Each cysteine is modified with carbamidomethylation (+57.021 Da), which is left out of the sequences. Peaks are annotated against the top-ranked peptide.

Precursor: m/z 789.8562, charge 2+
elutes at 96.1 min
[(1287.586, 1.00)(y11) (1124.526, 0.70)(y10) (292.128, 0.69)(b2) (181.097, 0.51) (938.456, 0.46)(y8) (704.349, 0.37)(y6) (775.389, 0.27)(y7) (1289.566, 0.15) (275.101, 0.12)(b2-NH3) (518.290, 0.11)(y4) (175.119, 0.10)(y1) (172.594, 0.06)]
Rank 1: YQYGEYAGETLER, 0.99
Mods: none
Theoretical neutral mass: 1577.6998 Da
Error: -1.2 ppm
Share of listed intensity explained: 84%
Protein: Autotransporter domain-containing protein (PA0328, Q9I6G3)
Protein positions: 23-35
Termini: one end was not made by the enzyme
Order not fixed by the main ion series: Y1-Q2, G4-E5, G8-E9, T10-E12

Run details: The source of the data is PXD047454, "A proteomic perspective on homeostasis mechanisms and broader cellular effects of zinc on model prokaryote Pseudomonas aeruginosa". Sample species: Pseudomonas aeruginosa PAO1. Sample details: material: cells; medium: M9 minimal medium; time: 16 h (mid-log phase). enzyme=trypsin. The spectra were recorded on Q Exactive.